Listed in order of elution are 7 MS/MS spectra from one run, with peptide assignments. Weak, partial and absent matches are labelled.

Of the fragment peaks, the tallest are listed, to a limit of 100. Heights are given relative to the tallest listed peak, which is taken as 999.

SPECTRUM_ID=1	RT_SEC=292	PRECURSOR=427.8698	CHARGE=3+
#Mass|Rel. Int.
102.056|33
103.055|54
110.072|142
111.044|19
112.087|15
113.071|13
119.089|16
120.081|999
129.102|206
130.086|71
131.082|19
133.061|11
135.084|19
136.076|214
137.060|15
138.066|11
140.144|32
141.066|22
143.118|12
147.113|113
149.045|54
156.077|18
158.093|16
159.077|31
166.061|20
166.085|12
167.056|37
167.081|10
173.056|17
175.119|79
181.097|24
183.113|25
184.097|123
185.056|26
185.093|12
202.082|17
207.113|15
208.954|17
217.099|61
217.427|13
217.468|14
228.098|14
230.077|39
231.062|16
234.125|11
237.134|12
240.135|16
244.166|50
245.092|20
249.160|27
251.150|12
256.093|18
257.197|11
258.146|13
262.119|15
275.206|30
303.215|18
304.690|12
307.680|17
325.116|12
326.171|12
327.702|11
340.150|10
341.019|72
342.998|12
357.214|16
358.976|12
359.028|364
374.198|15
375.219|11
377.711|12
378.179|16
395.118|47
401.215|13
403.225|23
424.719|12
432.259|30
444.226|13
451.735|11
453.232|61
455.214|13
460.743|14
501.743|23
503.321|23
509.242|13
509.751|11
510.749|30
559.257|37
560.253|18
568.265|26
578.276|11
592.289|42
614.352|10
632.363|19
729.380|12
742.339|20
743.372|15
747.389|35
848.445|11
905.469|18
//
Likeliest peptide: FNDGTDEKK(succ)K - 50%; or FNDGTDEK(succ)KK - 50%
Too few site-determining ions to place the modification firmly.
Protein's organism: Mus musculus
Measured neutral mass: 1280.588 Da
Fragment annotation under the best match: 147.113 -> y1, 375.219 -> y2, 503.321 -> y3, 632.363 -> y4, 747.389 -> y5, 374.198 -> y5 2+, 848.445 -> y6, 424.719 -> y6 2+, 905.469 -> y7, 453.232 -> y7 2+, 510.749 -> y8 2+, 262.119 -> b2, 129.102 -> y1-H2O, 130.086 -> y1-NH3, 357.214 -> y2-H2O, 614.352 -> y4-H2O, 307.680 -> y4-H2O 2+, 729.380 -> y5-H2O, 444.226 -> y7-H2O 2+, 501.743 -> y8-H2O 2+, 559.257 -> y9-NH3 2+, 245.092 -> b2-NH3, 234.125 -> a2, 102.056 -> E immonium, 120.081 -> F immonium

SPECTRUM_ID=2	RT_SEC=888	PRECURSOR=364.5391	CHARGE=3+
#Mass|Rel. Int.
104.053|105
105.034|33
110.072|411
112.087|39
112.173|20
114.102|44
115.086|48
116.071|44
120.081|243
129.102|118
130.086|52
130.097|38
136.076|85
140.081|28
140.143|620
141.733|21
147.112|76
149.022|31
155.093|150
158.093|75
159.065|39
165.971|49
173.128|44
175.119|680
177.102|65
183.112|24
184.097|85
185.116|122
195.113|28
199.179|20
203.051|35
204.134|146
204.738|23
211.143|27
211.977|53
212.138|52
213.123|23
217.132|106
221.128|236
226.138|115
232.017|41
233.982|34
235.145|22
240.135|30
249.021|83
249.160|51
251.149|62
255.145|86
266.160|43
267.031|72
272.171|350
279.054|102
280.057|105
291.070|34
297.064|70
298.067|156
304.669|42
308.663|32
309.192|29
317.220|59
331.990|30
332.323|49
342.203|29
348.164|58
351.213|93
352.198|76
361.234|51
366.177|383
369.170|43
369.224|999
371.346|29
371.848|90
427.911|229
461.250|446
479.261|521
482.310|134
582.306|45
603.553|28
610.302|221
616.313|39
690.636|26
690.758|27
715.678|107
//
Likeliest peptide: HK(succ)IMLPPR - 99%
Protein's organism: Mus musculus
Measured neutral mass: 1090.595 Da
Fragment annotation: 175.119 -> y1, 272.171 -> y2, 369.224 -> y3, 185.116 -> y3 2+, 482.310 -> y4, 366.177 -> b2, 479.261 -> b3, 240.135 -> b3 2+, 610.302 -> b4, 158.093 -> y1-NH3, 255.145 -> y2-NH3, 351.213 -> y3-H2O, 352.198 -> y3-NH3, 348.164 -> b2-H2O, 461.250 -> b3-H2O, 582.306 -> a4, 195.113 -> int(PP), 211.143 -> int(LP), 342.203 -> int(K(succ)I), 104.053 -> M immonium, 110.072 -> H immonium, 112.087 -> R-NH3 immonium

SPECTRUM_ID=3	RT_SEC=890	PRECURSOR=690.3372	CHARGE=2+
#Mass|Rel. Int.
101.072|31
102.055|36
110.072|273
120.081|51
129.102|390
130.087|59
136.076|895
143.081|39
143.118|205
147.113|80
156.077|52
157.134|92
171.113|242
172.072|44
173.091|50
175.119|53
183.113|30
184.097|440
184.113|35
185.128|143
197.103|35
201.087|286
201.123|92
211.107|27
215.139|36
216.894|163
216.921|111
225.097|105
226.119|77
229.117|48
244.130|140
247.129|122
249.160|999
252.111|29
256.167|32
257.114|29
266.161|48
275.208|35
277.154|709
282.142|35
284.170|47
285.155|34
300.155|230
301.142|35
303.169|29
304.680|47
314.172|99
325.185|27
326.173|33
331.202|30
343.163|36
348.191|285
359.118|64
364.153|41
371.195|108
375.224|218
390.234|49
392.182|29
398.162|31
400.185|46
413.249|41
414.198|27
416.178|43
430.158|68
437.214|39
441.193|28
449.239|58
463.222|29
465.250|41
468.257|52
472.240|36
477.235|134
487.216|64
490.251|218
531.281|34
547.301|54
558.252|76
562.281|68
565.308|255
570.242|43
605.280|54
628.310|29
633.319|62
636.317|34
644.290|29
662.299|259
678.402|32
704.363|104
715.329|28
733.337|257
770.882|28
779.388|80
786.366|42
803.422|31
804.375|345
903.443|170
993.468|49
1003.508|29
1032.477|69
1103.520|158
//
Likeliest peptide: YLAEVAAGDDK(succ)K - 99%
Protein's organism: Mus musculus
Measured neutral mass: 1378.660 Da
Fragment annotation: 147.113 -> y1, 375.224 -> y2, 490.251 -> y3, 605.280 -> y4, 662.299 -> y5, 733.337 -> y6, 804.375 -> y7, 903.443 -> y8, 1032.477 -> y9, 1103.520 -> y10, 277.154 -> b2, 348.191 -> b3, 477.235 -> b4, 129.102 -> y1-H2O, 130.087 -> y1-NH3, 472.240 -> y3-H2O, 644.290 -> y5-H2O, 715.329 -> y6-H2O, 786.366 -> y7-H2O, 249.160 -> a2, 449.239 -> a4, 143.081 -> int(AA), 143.118 -> int(VA-CO), 157.134 -> int(LA-CO), 171.113 -> int(VA), 173.091 -> int(AE-CO), 185.128 -> int(LA), 201.087 -> int(AE), 201.123 -> int(EV-CO), 211.107 -> int(EV-H2O), 229.117 -> int(EV), 282.142 -> int(AEV-H2O), 300.155 -> int(AEV), 314.172 -> int(LAE), 359.118 -> int(AGDD), 371.195 -> int(AEVA), 102.055 -> E immonium, 136.076 -> Y immonium

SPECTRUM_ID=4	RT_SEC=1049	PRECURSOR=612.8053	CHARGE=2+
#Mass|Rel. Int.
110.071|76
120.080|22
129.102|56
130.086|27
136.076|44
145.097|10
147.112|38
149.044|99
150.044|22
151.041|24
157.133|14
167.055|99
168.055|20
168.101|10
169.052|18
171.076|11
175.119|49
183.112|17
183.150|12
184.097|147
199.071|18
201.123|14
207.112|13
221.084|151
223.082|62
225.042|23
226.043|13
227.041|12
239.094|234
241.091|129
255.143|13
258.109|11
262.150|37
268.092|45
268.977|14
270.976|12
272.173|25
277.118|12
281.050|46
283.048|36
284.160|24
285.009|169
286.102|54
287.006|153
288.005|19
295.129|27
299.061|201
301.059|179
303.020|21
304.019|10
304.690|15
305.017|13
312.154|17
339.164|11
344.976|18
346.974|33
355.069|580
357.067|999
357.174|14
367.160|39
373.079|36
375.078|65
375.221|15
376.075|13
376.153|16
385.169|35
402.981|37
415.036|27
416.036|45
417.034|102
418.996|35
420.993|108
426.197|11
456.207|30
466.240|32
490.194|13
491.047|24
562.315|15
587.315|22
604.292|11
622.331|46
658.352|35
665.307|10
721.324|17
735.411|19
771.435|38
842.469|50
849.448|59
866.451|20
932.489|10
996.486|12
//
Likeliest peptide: K(succ)M(ox)NLGVGAYR - 90%
Protein's organism: Mus musculus
Measured neutral mass: 1223.596 Da
Fragment annotation: 175.119 -> y1, 466.240 -> y4, 622.331 -> y6, 735.411 -> y7, 849.448 -> y8, 996.486 -> y9, 376.153 -> b2, 490.194 -> b3, 932.489 -> y9-CH4SO, 312.154 -> b2-CH4SO, 426.197 -> b3-CH4SO, 201.123 -> a1, 604.292 -> precursor-NH3 2+, 136.076 -> Y immonium

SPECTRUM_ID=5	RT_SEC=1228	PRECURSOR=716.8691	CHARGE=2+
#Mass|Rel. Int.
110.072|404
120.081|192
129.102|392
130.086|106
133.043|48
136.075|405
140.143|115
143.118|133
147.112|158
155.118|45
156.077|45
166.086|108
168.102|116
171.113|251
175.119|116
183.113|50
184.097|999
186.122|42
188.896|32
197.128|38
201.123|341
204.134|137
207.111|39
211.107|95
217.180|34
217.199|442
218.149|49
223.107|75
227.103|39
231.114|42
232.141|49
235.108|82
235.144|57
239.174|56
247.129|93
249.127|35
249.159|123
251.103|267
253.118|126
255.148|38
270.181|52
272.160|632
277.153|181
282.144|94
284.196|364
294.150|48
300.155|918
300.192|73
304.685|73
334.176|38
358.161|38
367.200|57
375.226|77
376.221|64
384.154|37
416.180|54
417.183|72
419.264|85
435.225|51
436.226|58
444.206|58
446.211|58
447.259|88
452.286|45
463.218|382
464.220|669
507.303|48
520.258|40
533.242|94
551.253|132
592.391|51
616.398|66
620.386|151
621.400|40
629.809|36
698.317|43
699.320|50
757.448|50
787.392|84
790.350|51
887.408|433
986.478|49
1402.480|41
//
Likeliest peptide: AVLYVPGNDEK(succ)K - 99%
Protein's organism: Mus musculus
Measured neutral mass: 1431.724 Da
Fragment annotation: 147.112 -> y1, 375.226 -> y2, 790.350 -> y6, 887.408 -> y7, 444.206 -> y7 2+, 986.478 -> y8, 171.113 -> b2, 284.196 -> b3, 447.259 -> b4, 129.102 -> y1-H2O, 130.086 -> y1-NH3, 143.118 -> a2, 419.264 -> a4, 136.075 -> Y immonium

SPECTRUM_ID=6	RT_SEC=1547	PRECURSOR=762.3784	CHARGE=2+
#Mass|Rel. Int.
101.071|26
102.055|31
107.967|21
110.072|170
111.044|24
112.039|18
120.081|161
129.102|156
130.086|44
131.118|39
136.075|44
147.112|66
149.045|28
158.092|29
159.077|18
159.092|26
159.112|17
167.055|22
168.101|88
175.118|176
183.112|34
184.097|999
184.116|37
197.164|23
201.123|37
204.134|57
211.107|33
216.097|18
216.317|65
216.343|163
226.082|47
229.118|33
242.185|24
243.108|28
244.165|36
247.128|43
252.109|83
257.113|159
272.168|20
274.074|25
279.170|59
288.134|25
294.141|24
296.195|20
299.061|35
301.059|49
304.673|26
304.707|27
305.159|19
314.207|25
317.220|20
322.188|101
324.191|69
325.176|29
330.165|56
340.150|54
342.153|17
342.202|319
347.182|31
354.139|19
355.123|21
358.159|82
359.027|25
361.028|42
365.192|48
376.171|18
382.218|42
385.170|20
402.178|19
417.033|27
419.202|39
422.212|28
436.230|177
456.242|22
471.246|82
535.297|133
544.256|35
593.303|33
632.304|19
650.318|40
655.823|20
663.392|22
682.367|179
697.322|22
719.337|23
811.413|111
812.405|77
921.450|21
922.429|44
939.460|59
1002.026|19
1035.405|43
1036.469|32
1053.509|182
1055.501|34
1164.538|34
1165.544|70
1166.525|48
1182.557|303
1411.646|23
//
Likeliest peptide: LK(succ)ENQEFVNFR - 99%
Protein's organism: Mus musculus
Measured neutral mass: 1522.742 Da
Fragment annotation: 175.118 -> y1, 322.188 -> y2, 436.230 -> y3, 535.297 -> y4, 682.367 -> y5, 811.413 -> y6, 939.460 -> y7, 1053.509 -> y8, 1182.557 -> y9, 342.202 -> b2, 471.246 -> b3, 158.092 -> y1-NH3, 305.159 -> y2-NH3, 419.202 -> y3-NH3, 921.450 -> y7-H2O, 922.429 -> y7-NH3, 1164.538 -> y9-H2O, 1165.544 -> y9-NH3, 697.322 -> y10-NH3 2+, 324.191 -> b2-H2O, 325.176 -> b2-NH3, 314.207 -> a2, 101.071 -> Q immonium, 102.055 -> E immonium, 120.081 -> F immonium

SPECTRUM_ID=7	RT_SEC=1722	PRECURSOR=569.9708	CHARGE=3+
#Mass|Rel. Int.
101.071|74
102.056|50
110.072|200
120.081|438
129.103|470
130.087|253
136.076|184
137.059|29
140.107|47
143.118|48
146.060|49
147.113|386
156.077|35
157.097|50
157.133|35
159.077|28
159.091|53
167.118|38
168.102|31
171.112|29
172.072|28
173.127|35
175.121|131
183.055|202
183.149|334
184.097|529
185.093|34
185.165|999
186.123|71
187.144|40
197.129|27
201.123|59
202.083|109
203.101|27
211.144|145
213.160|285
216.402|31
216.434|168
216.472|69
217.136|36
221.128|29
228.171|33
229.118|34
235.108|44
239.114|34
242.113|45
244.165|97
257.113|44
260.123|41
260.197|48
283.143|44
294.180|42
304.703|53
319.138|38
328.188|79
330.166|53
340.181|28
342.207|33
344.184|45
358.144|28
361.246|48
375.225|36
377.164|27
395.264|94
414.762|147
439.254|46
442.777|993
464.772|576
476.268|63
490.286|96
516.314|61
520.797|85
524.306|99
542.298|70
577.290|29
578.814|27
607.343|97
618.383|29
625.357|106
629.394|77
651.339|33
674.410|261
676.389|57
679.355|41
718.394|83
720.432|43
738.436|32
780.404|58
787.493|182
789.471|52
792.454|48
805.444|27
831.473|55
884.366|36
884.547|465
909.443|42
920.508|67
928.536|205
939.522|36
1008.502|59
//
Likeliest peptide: VK(succ)TTGIVETHFTFK - 90%
Measured neutral mass: 1706.891 Da
Fragment annotation: 147.113 -> y1, 294.180 -> y2, 542.298 -> y4, 679.355 -> y5, 340.181 -> y5 2+, 780.404 -> y6, 909.443 -> y7, 1008.502 -> y8, 328.188 -> b2, 129.103 -> y1-H2O, 130.087 -> y1-NH3, 102.056 -> E immonium, 110.072 -> H immonium, 120.081 -> F immonium

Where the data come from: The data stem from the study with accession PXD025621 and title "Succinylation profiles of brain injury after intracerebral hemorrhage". Material from Mus musculus was analysed. The study asks how lysine succinylation of brain proteins changes after intracerebral hemorrhage in mice. Hemorrhage was induced by collagenase injection into the left striatum, with saline-injected sham controls. Brain tissue was taken 3 days later for label-free quantitative succinylproteomics, with three biological replicates per group. The sample: strain: C57BL/6; material: brain tissue; treatment: sham (saline injection); time: 3 days after surgery; extract: succinyllysine-enriched peptides. For digestion, trypsin was used. The measurements used Q Exactive HF as the mass spectrometer and HCD for fragmentation.